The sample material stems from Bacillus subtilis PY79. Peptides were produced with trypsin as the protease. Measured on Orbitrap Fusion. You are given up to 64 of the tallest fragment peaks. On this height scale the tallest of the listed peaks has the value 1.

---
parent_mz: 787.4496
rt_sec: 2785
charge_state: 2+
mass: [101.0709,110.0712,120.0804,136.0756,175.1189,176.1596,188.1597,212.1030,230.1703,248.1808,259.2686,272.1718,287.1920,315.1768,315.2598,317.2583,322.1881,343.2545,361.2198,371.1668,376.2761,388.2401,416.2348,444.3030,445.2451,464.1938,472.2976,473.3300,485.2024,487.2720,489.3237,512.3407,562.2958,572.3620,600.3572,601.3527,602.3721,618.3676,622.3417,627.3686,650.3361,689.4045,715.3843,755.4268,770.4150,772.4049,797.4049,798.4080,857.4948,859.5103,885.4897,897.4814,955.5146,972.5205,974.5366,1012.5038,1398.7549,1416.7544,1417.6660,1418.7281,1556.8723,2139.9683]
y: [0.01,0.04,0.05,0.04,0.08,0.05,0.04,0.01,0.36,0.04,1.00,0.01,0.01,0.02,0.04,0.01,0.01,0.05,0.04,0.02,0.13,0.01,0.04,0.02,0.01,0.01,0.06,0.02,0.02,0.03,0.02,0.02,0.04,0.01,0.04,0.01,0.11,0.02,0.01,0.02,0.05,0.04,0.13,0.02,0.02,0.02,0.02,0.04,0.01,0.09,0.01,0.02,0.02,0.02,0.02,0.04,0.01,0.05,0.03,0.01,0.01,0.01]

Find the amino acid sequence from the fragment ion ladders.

Precursor m/z 787.4496 at 2+ works out to 1572.885 Da neutral mass.

y series | from C-terminus | start H2O + H+ (19.018):
y1 376.2761: +357.2583 = K(+229.16)
y3 602.3721: +226.0960 = a gap that could be E + P
y4 689.4045: +87.0324 = S
y6 859.5103: +170.1058 = a gap that could be A + V, or G + L/I
y7 974.5366: +115.0263 = maybe D
Delta mass, final y ion to intact peptide (MH+): 599.36 = a gap of unknown composition

b ladder from the N-terminus, baseline proton = 1.007:
b1 343.2545: +342.2472 = L/I with the terminal +229.16
b2 472.2976: +129.0431 = E
b3 600.3572: +128.0596 = Q
b4 715.3843: +115.0271 = maybe D
b5 772.4049: +57.0206 = G
b6 885.4897: +113.0848 = L/I
b7 972.5205: +87.0308 = S
End of the b ladder to MH+ - H2O: 583.36 = a gap of unknown composition

From these steps alone: [+229.1629]-LEQ(115.0271 Da)GLS(226.0960 Da)K[+229.1629]. Each L may be isoleucine.

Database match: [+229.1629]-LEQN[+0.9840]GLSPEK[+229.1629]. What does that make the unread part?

115.0271 Da is N[+0.9840], whose residues add up to 115.027.
226.0960 Da is PE, whose residues add up to 226.095.
Calculated mass 1572.876 Da; observed 1572.885 Da.

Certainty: 0.99
Assignments: 376.2761 [y1 +K[+229.1629]], 602.3721 [y3 +PE], 689.4045 [y4 +S], 859.5103 [y6 +GL], 974.5366 [y7 +N[+0.9840]], 343.2545 [b1 +[+229.1629]-L], 472.2976 [b2 +E], 600.3572 [b3 +Q], 715.3843 [b4 +N[+0.9840]], 772.4049 [b5 +G], 885.4897 [b6 +L], 972.5205 [b7 +S], 315.2598 [a1], 444.3030 [a2], 572.3620 [a3], 857.4948 [a6], 101.0709 [immonium Q], 230.1703 [tag ion]